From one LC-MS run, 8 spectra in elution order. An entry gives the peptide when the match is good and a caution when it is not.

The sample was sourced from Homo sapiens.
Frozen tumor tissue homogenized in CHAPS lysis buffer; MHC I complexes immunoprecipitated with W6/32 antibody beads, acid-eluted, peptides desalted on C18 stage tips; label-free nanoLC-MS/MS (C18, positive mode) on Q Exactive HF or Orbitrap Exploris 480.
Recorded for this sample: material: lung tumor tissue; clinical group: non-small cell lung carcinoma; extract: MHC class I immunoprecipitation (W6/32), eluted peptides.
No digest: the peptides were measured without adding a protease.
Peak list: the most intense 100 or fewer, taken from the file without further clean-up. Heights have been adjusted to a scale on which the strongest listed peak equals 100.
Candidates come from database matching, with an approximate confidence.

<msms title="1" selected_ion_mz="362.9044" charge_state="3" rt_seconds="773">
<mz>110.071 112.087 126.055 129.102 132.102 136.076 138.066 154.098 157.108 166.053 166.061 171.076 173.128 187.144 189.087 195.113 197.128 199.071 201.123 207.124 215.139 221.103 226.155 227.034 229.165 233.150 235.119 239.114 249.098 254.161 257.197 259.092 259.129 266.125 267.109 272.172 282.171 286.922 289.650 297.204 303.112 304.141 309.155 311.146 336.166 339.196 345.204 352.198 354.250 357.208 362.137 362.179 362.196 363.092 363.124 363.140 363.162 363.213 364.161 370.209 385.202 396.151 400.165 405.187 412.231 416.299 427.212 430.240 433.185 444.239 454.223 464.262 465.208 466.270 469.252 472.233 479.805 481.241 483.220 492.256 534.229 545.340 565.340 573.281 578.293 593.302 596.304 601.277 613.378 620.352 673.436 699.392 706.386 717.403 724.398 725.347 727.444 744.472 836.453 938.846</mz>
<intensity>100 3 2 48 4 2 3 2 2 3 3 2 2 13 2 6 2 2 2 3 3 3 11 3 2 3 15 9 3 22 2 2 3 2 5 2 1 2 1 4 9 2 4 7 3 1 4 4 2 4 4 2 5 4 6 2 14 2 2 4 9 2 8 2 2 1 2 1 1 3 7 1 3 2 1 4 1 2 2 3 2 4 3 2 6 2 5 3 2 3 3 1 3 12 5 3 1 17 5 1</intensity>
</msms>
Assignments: y1 +L (132.102), y3 +RK (416.299), y4 +E (545.340), y5 +K (673.436), y6 +A (744.472), y8²⁺ +TI (479.805), y6-NH3 (727.444), Imm-R-NH3 (112.087)
Best match: KTIAKERKL (probable)
Error: -0.6 ppm | Source protein: Endophilin-B1 (SH3GLB1, Q9Y371)

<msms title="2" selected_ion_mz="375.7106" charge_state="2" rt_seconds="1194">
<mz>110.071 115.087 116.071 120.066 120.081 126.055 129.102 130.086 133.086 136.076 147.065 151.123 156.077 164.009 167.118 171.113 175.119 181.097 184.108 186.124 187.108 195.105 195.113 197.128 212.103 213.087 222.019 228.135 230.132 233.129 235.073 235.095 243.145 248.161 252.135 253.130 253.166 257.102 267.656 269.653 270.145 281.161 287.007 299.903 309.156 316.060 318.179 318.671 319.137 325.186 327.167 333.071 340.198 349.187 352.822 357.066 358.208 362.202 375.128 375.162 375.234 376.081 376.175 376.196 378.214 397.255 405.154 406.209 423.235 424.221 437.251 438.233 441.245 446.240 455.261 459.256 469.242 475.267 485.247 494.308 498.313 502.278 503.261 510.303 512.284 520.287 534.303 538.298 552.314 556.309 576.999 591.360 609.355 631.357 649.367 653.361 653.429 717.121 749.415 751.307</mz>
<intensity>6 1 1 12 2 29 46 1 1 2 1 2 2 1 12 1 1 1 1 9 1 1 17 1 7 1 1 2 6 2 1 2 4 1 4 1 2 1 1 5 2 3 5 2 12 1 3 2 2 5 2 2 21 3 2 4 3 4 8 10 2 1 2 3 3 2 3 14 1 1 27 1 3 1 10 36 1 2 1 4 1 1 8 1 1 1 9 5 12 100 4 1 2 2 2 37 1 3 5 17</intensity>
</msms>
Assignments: y1 +T (120.066), y2 +K (248.161), y4 +GG (362.202), y5 +P (459.256), y5²⁺ (230.132), y6 +P (556.309), y7 +P (653.361), b2 +PP (195.113), b5 +PPG (446.240), b6 +G (503.261), b7 +K (631.357), y5-H2O (441.245), y6-H2O (538.298), y6-H2O²⁺ (269.653), y6-NH3²⁺ (270.145), y7-H2O²⁺ (318.179), y7-NH3²⁺ (318.671), b6-H2O (485.247), a2 (167.118), a6 (475.267), internal GK (186.124), internal PGG (212.103), internal GGK (243.145), internal PPG (252.135), internal PPGG (309.156), internal PGGK (340.198), internal PPPG (349.187), internal PPPGG (406.209), internal PPGGK (437.251), internal PPPGGK (534.303)
Best match: PPPPGGKT (confident)
Error: -0.7 ppm | Source protein: Adaptin ear-binding coat-associated protein 2 (NECAP2, Q9NVZ3)

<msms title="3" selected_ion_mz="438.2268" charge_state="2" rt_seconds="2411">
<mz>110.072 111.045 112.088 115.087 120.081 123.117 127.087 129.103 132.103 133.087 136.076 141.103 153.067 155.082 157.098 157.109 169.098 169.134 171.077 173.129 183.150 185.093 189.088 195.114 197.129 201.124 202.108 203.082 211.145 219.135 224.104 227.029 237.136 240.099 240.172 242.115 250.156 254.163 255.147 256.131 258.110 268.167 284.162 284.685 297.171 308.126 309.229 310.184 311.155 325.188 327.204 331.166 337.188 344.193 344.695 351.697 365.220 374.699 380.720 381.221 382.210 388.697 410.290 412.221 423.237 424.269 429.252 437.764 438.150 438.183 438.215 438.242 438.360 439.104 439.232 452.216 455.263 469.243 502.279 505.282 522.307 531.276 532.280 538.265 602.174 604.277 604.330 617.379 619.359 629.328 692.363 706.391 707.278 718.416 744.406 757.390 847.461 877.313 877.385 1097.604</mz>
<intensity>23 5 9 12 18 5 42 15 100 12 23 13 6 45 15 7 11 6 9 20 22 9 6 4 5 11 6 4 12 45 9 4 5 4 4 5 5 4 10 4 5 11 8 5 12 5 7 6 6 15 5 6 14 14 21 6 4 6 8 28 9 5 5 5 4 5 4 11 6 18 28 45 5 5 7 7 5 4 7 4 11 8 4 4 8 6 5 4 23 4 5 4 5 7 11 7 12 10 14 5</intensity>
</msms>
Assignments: y1 +L (132.103), y2 +S (219.135), b2 +GP (155.082), b3 +L (268.167), b4 +N (382.210), b5 +S (469.243), y2-H2O (201.124), b3-H2O (250.156), b5-NH3 (452.216), b6-H2O (538.265), a2 (127.087), a3 (240.172), internal PLN (325.188), internal PLNS (412.221)
Best match: GPLNSSTSL (probable)
Error: -0.6 ppm | Source protein: Histone-lysine N-methyltransferase 2A (KMT2A, Q03164)

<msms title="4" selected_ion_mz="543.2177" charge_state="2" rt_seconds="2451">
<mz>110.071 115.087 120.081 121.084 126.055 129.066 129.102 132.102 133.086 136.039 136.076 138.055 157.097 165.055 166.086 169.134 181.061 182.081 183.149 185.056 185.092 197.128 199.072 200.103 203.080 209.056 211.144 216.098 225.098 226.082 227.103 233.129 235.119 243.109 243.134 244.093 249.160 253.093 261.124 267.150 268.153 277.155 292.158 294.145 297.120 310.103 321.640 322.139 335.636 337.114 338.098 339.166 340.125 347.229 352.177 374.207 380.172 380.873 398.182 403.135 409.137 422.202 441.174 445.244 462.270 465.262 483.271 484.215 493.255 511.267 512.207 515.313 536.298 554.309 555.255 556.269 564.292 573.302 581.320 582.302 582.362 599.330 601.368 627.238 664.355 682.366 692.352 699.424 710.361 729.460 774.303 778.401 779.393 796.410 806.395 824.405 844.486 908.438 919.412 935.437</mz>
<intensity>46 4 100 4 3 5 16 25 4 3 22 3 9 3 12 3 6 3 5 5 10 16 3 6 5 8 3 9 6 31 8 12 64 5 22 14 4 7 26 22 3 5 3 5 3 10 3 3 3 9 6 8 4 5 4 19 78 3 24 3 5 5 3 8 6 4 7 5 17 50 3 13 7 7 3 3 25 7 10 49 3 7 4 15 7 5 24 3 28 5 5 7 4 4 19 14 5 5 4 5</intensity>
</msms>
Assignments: -
Best match: no peptide assigned
A peptide near this m/z would explain some peaks: HPYLAQNEL, charge 2, m/z 542.77; its peaks: y1 (132.102), b2 (235.119), b3 (398.182), b4 (511.267), b5 (582.302), b6 (710.361), b7 (824.405)

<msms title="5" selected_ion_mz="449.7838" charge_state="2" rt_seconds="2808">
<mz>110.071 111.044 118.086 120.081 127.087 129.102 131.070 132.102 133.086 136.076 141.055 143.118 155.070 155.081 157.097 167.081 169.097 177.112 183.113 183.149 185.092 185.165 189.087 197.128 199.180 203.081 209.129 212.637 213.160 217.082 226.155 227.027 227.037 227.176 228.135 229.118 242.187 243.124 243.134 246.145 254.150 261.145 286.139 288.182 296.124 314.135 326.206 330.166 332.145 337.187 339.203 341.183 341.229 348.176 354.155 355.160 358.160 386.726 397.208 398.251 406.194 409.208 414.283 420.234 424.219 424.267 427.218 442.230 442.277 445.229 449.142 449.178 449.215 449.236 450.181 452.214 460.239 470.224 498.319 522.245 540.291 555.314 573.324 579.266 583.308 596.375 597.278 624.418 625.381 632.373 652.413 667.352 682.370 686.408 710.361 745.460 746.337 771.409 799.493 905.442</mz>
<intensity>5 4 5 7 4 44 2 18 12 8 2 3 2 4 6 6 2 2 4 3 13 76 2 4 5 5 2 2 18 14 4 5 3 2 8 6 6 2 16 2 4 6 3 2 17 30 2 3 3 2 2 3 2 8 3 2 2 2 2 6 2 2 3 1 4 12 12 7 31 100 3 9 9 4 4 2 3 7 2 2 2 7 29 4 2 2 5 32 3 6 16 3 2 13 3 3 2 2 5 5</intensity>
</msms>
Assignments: y1 +L (132.102), y2 +E (261.145), y3 +S (348.176), y4 +P (445.229), y5 +K (573.324), y6 +I (686.408), y7 +I (799.493), b2 +VI (213.160), y2-H2O (243.134), y3-H2O (330.166), y4-H2O (427.218), y5-H2O (555.314), a2 (185.165), internal PSE-H2O (296.124), internal PSE (314.135), internal KPSE (442.230)
Best match: VIIKPSEL (confident)
Error: -0.5 ppm | Source protein: Aldehyde dehydrogenase family 3 member A2 (ALDH3A2, P51648)

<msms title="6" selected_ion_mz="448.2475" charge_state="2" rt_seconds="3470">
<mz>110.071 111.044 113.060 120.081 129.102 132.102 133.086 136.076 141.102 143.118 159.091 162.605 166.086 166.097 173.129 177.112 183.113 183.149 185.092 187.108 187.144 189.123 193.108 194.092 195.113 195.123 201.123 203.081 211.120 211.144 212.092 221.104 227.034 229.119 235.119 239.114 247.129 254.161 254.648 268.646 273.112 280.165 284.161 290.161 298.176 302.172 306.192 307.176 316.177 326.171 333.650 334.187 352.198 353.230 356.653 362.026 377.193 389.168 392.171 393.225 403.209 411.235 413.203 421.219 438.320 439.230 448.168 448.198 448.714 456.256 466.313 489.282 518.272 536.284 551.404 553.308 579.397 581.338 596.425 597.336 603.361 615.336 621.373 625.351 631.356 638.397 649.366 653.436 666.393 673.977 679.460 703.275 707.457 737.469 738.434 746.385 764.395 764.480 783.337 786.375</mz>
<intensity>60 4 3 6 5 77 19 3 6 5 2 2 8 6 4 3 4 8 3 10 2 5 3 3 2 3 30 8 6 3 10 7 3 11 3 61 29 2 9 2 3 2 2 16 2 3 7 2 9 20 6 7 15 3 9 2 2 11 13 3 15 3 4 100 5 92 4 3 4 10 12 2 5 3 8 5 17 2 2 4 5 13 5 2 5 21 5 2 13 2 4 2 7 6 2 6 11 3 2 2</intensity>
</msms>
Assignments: y1 +L (132.102), y2 +D (247.129), b2 +HT (239.114), b3 +I (352.198), b4 +S (439.230), b5 +P (536.284), b5²⁺ (268.646), b6 +L (649.366), b7 +D (764.395), y2-H2O (229.119), b2-H2O (221.104), b3-H2O (334.187), b4-H2O (421.219), b5-H2O (518.272), b6-H2O (631.356), b7-H2O (746.385), a2 (211.120), a4 (411.235), a6 (621.373), internal IS-CO (173.129), internal IS-H2O (183.113), internal PL-CO (183.149), internal SP (185.092), internal IS (201.123), internal PL (211.144), internal ISP-H2O (280.165), internal TIS-H2O (284.161), internal ISP (298.176), internal TIS (302.172), internal PLD (326.171), internal SPLD (413.203), Imm-H (110.071)
Best match: HTISPLDL (probable)
Error: -0.7 ppm | Source protein: Poly(rC)-binding protein 1 (PCBP1, Q15365)

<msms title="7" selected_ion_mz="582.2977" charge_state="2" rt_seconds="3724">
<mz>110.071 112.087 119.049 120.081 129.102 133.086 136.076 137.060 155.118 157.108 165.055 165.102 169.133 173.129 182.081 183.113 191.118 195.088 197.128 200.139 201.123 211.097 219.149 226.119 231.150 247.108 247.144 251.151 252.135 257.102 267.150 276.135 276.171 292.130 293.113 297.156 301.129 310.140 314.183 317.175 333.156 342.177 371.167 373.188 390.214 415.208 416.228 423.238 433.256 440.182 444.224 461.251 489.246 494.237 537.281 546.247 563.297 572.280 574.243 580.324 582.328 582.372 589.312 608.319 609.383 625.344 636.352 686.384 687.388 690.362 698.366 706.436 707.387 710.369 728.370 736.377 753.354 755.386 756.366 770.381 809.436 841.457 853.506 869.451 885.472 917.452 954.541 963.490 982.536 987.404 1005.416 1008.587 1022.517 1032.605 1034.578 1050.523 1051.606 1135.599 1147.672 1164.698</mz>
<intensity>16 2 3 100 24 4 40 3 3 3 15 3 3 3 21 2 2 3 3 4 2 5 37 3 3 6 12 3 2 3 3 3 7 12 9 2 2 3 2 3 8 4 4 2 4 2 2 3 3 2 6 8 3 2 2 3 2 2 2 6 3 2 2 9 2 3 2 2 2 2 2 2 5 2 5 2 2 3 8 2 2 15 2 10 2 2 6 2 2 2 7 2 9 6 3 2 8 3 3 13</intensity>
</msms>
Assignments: y1 +Y (182.081), y2 +Q (310.140), y6 (770.381), y7 +F (917.452), b2 +VF (247.144), b5 +FKN (636.352), b6 +A (707.387), y2-H2O (292.130), y2-NH3 (293.113), y3-NH3 (440.182), y6-NH3 (753.354), b6-NH3 (690.362), a2 (219.149), internal KNA (314.183), internal NAF (333.156), internal FKN (390.214), internal FFK (423.238), internal FKNA (461.251), internal FFKN (537.281), Imm-F (120.081), Imm-Y (136.076)
Best match: VFFKNAFQY (probable)
Error: -0.2 ppm | Source protein: Integrator complex subunit 10 (INTS10, Q9NVR2)

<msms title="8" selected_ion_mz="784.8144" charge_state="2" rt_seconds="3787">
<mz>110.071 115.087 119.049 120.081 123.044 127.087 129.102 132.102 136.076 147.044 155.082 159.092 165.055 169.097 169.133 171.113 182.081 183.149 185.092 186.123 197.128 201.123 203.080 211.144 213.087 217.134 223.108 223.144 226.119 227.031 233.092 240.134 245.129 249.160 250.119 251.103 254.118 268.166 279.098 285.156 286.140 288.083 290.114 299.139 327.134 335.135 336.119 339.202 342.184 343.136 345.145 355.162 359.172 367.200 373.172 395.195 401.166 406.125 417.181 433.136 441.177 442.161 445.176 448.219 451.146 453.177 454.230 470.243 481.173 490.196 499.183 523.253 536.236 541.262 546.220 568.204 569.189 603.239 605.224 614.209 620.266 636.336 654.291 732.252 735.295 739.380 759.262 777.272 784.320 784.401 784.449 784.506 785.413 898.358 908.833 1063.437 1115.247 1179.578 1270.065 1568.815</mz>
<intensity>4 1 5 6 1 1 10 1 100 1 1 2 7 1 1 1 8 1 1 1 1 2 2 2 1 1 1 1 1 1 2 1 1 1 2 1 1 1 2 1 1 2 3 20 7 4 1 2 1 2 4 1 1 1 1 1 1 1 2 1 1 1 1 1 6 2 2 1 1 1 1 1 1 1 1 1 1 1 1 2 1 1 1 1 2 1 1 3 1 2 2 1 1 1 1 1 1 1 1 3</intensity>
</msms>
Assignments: y1 +Y (182.081), y2 +Y (345.145), b2 +YY (327.134), b3 +Y (490.196), b4 +D (605.224), b6 +GD (777.272), b6-H2O (759.262), a2 (299.139), internal IG (171.113), internal YD-CO (251.103), internal YD (279.098), internal IGN (285.156), internal GDI (286.140), internal DGD (288.083), internal GNY (335.135), internal YDG (336.119), internal DGDI (401.166), internal NYY (441.177), internal YYD (442.161), internal IGNY (448.219), internal YDGD (451.146), internal YYDG (499.183), Imm-Y (136.076)
Best match: YYYDGDIGNYYY (likely)